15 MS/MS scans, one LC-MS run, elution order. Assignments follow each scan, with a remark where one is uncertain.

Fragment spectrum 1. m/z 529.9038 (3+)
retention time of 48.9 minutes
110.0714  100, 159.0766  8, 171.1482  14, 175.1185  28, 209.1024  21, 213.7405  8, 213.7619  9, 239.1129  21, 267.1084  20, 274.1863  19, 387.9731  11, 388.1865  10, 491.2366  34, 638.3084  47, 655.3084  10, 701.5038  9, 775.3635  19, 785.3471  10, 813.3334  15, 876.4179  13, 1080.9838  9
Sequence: HEASESATHFMGQR (90%)
Monoisotopic mass: 1586.6896 Da
Explained intensity: 72%
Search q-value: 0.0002
Ions assigned: 175.1185 y1; 491.2366 y4; 638.3084 y5; 775.3635 y6; 388.1865 y6^2; 876.4179 y7; 267.1084 b2; 813.3334 b8; 239.1129 a2; 159.0766 int(AS); 110.0714 immonium H

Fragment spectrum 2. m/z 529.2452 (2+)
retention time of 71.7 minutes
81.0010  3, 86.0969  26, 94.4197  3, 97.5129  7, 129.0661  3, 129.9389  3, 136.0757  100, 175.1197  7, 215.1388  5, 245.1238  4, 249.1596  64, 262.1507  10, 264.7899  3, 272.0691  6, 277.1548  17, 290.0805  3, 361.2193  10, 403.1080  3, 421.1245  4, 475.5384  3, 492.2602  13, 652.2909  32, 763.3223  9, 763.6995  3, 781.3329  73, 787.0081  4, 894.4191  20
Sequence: YLEC(cam)MVSR (99%)
Monoisotopic mass: 1056.4732 Da
Explained intensity: 92%
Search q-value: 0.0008
Ions assigned: 175.1197 y1; 262.1507 y2; 361.2193 y3; 492.2602 y4; 652.2909 y5; 781.3329 y6; 894.4191 y7; 277.1548 b2; 245.1238 y2-17; 763.3223 y6-18; 249.1596 a2; 272.0691 int(EC(cam)-18); 290.0805 int(EC(cam)); 403.1080 int(EC(cam)M-18); 421.1245 int(EC(cam)M); 86.0969 immonium L/I; 136.0757 immonium Y

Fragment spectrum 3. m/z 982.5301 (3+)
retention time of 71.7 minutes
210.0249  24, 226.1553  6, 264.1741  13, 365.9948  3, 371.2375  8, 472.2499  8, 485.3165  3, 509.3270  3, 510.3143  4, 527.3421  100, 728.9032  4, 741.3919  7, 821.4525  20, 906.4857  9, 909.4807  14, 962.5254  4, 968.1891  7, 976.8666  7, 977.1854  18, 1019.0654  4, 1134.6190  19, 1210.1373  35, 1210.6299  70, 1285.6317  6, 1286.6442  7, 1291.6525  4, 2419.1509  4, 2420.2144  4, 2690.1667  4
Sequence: RSVETPAPAPKPPQVVTTTTTGSDPRVR (90%)
Monoisotopic mass: 2944.5730 Da
Explained intensity: 73%
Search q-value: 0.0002
Ions assigned: 527.3421 y4; 264.1741 y4^2; 1291.6525 y12; 906.4857 y17^2; 1019.0654 y19^2; 472.2499 b4; 741.3919 b7; 909.4807 b9; 1134.6190 b11; 728.9032 b14^2; 1210.1373 b24^2; 510.3143 y4-17; 976.8666 parent-17^3; 226.1553 int(PK); 1210.6299 b24^2 13C

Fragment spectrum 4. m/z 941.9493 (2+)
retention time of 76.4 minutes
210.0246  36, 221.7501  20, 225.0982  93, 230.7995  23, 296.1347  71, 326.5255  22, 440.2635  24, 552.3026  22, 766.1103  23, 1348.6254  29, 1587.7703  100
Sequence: SHAPAADEADYTTIPAPR (60%)
Ions assigned: 440.2635 y4; 1348.6254 y12; 1587.7703 y15; 225.0982 b2; 296.1347 b3

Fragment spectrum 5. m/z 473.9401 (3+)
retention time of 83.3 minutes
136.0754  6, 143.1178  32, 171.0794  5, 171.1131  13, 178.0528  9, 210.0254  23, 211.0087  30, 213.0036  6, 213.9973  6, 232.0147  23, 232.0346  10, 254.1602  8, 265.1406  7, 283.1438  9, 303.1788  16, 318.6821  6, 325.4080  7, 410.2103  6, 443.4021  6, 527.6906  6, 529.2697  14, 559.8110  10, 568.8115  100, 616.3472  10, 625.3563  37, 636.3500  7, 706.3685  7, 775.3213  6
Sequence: GLLPRVPGTPEQR (90%)
Monoisotopic mass: 1418.7994 Da
Explained intensity: 58%
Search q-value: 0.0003
Ions assigned: 303.1788 y2; 529.2697 y4; 265.1406 y4^2; 568.8115 y10^2; 625.3563 y11^2; 171.1131 b2; 559.8110 y10-18^2; 616.3472 y11-18^2; 143.1178 a2; 254.1602 int(PR)

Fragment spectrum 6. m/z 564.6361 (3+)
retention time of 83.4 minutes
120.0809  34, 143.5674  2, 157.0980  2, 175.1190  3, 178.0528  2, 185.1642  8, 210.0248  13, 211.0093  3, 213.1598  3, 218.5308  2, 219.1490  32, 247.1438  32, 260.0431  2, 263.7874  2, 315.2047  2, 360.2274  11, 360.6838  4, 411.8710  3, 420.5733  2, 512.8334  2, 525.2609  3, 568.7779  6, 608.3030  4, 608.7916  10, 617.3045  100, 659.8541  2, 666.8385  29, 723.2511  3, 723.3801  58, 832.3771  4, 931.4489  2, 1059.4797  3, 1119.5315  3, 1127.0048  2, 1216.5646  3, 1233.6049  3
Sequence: FVIVPSTVETRGC(cam)AR (99%)
Monoisotopic mass: 1690.8825 Da
Explained intensity: 89%
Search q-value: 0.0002
Ions assigned: 175.1190 y1; 360.6838 y6^2; 525.2609 y9^2; 568.7779 y10^2; 1233.6049 y11; 617.3045 y11^2; 666.8385 y12^2; 723.3801 y13^2; 247.1438 b2; 360.2274 b3; 832.3771 y7-17; 931.4489 y8-17; 1119.5315 y10-17; 1216.5646 y11-17; 608.3030 y11-18^2; 608.7916 y11-17^2; 219.1490 a2; 185.1642 int(VI-28); 213.1598 int(VI); 120.0809 immonium F

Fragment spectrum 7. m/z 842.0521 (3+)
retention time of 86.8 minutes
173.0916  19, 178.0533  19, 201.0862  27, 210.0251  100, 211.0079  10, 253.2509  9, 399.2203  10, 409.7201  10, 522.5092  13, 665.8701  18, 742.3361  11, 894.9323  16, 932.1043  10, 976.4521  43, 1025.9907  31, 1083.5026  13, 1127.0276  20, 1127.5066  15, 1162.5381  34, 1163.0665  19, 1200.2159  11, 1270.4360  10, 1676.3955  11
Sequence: AEASDVYSGLRGSSATETSSYTER (90%)
Monoisotopic mass: 2523.1361 Da
Explained intensity: 48%
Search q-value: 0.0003
Protein match: Uncharacterized protein (C3747_113g97, A0A2V2WEB9)
Ions assigned: 742.3361 y6; 894.9323 y17^2; 976.4521 y18^2; 1025.9907 y19^2; 1083.5026 y20^2; 1127.0276 y21^2; 1162.5381 y22^2; 201.0862 b2; 1127.5066 y10-17; 173.0916 a2

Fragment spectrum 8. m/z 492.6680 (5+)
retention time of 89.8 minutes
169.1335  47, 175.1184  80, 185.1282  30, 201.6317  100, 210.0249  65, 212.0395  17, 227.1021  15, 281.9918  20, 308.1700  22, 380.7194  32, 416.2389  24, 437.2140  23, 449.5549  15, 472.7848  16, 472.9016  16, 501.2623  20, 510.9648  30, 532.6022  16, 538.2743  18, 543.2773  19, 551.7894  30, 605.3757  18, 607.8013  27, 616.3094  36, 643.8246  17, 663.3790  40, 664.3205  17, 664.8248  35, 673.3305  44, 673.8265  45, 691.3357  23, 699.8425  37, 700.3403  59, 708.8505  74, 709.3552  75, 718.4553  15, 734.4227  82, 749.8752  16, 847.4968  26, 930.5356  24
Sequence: IALLHGLEPVANETAQERDARR (99%)
Monoisotopic mass: 2458.3041 Da
Explained intensity: 64%
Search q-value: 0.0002
Ions assigned: 175.1184 y1; 201.6317 y3^2; 501.2623 y8^2; 551.7894 y9^2; 616.3094 y10^2; 673.3305 y11^2; 708.8505 y12^2; 472.9016 y12^3; 538.2743 y14^3; 185.1282 b2; 605.3757 b6; 718.4553 b7; 847.4968 b8; 472.7848 b9^2; 543.2773 y9-17^2; 607.8013 y10-17^2; 664.3205 y11-18^2; 699.8425 y12-18^2; 700.3403 y12-17^2; 749.8752 y13-17^2; 227.1021 int(EP); 308.1700 int(LHG); 437.2140 int(HGLE); 673.8265 y11^2 13C; 709.3552 y12^2 13C

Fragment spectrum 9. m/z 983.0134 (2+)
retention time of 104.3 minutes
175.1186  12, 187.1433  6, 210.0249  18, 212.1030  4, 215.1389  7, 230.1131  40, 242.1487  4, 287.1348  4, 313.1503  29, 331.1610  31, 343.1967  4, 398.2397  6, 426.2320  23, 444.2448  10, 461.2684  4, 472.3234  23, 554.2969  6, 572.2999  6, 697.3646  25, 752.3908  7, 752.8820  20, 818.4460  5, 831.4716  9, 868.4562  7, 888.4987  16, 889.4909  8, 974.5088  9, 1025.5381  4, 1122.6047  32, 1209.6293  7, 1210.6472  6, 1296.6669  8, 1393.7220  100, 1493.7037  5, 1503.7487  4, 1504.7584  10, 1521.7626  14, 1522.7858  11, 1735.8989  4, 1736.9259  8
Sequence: TQTIQPSSPHGPFDLAIR (99%)
Monoisotopic mass: 1964.0116 Da
Explained intensity: 84%
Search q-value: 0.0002
Protein match: Uncharacterized protein (ECC02_005518, A0A7J6Y4Y3)
Ions assigned: 175.1186 y1; 472.3234 y4; 831.4716 y7; 888.4987 y8; 1122.6047 y10; 1209.6293 y11; 1296.6669 y12; 1393.7220 y13; 697.3646 y13^2; 1521.7626 y14; 1735.8989 y16; 868.4562 y16^2; 230.1131 b2; 331.1610 b3; 444.2448 b4; 572.2999 b5; 1493.7037 b14; 1504.7584 y14-17; 752.3908 y14-18^2; 752.8820 y14-17^2; 212.1030 b2-18; 313.1503 b3-18; 426.2320 b4-18; 554.2969 b5-18; 187.1433 int(TI-28); 215.1389 int(TI); 242.1487 int(IQ); 343.1967 int(QTI)

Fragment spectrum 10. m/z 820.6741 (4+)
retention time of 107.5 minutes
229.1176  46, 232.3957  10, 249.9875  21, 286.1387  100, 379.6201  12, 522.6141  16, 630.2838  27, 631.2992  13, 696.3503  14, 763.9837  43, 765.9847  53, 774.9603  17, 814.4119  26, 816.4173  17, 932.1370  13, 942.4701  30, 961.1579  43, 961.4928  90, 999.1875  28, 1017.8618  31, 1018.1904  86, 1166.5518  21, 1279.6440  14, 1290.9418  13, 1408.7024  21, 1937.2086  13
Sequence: DLGLSYTRPLQENEKKQLSHQALYYER (90%)
Monoisotopic mass: 3278.6684 Da
Explained intensity: 68%
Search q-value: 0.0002
Ions assigned: 630.2838 y4; 814.4119 y6; 942.4701 y7; 1166.5518 y9; 1279.6440 y10; 932.1370 y22^3; 961.1579 y23^3; 1017.8618 y25^3; 229.1176 b2; 286.1387 b3; 631.2992 b6-18; 816.4173 parent-17^4; 961.4928 y23^3 13C; 1018.1904 y25^3 13C

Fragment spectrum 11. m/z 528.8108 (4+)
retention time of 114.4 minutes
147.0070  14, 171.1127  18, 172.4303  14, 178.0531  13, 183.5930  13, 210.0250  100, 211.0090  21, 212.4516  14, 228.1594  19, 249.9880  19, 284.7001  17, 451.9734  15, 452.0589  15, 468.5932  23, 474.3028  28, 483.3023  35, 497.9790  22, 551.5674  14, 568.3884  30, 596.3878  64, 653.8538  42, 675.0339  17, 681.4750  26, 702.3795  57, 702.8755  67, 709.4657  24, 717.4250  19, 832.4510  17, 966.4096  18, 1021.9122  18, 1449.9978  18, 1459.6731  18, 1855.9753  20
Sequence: VRNLLLPPTYLDKDSIVR (90%)
Monoisotopic mass: 2111.2103 Da
Explained intensity: 50%
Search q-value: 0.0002
Protein match: Uncharacterized protein (C3747_28g9, A0A2V2X531)
Ions assigned: 474.3028 y4; 717.4250 y6; 832.4510 y7; 653.8538 y11^2; 702.3795 y12^2; 468.5932 y12^3; 483.3023 b4; 596.3878 b5; 709.4657 b6; 568.3884 a5; 681.4750 a6; 702.8755 y12^2 13C

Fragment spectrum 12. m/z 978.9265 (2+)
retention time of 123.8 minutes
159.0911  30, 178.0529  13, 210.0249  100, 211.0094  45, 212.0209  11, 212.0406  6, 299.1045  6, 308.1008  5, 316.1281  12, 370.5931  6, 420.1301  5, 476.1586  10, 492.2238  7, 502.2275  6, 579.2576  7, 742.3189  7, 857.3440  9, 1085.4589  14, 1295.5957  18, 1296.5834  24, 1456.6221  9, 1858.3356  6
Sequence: SVWEC(cam)PIDIDYSC(cam)GGAK (90%)
Monoisotopic mass: 1955.8393 Da
Explained intensity: 31%
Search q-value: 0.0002
Ions assigned: 492.2238 y5; 579.2576 y6; 742.3189 y7; 857.3440 y8; 1085.4589 y10; 1295.5957 y12; 502.2275 b4; 476.1586 int(WEC(cam)); 159.0911 immonium W

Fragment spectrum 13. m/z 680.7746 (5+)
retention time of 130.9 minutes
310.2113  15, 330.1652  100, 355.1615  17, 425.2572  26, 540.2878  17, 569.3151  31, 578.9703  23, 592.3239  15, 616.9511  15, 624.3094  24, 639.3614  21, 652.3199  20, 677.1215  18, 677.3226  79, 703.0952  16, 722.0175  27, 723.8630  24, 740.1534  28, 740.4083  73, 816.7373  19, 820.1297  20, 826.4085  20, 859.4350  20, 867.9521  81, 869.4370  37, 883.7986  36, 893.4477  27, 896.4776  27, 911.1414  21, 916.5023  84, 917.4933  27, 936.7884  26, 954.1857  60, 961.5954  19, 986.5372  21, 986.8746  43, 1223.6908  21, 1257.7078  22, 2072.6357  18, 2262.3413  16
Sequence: SEILPLVIRPPTSYVPNHETFLEKVDIHR (90%)
Monoisotopic mass: 3398.8351 Da
Explained intensity: 47%
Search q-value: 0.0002
Ions assigned: 425.2572 y3; 540.2878 y4; 639.3614 y5; 896.4776 y7; 1257.7078 y10; 867.9521 y14^2; 578.9703 y14^3; 917.4933 y15^2; 916.5023 y23^3; 986.5372 y25^3; 330.1652 b3; 954.1857 b25^3; 859.4350 y14-17^2; 310.2113 int(PLV); 986.8746 y25^3 13C

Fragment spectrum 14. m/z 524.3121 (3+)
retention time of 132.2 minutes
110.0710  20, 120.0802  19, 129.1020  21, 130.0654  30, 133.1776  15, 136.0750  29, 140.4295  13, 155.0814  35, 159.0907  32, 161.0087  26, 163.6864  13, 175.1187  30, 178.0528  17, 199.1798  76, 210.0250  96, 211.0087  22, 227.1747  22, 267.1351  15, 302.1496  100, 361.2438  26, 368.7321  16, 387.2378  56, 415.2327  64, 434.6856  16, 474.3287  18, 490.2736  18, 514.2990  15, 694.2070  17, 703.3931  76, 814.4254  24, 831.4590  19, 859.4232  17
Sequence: IIPGFIVQGGDILTK (90%)
Monoisotopic mass: 1569.9130 Da
Explained intensity: 47%
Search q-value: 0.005
Ions assigned: 361.2438 y3; 474.3287 y4; 703.3931 y7; 831.4590 y8; 227.1747 b2; 129.1020 y1-18; 814.4254 y8-17; 199.1798 a2; 302.1496 int(PGF); 415.2327 int(IPGF); 514.2990 int(PGFIV); 120.0802 immonium F

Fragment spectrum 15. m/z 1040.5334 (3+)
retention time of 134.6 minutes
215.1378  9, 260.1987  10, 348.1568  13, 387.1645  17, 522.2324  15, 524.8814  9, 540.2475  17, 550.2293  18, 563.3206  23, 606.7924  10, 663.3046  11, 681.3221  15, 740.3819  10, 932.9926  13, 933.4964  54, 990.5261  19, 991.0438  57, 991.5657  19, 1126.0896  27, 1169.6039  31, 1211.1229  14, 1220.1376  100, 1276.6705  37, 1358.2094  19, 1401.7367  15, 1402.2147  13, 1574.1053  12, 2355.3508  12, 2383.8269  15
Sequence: YGPSYITSGDVPLSTFGRAPIVYDATMLK (90%)
Monoisotopic mass: 3118.5685 Da
Explained intensity: 70%
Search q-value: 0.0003
Ions assigned: 260.1987 y2; 563.3206 y5; 990.5261 y18^2; 1126.0896 y21^2; 1169.6039 y22^2; 1220.1376 y23^2; 1276.6705 y24^2; 1358.2094 y25^2; 1401.7367 y26^2; 681.3221 b6; 932.9926 y17-18^2; 933.4964 y17-17^2; 1211.1229 y23-18^2; 387.1645 b4-18; 550.2293 b5-18; 663.3046 b6-18; 215.1378 int(IT); 348.1568 int(PSY)

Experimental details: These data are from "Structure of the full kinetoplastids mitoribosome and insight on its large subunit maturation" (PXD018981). Organisms in this study: Leishmania tarentolae and Trypanosoma cruzi cruzi. Protease for the digest: trypsin. MS used: Q Exactive.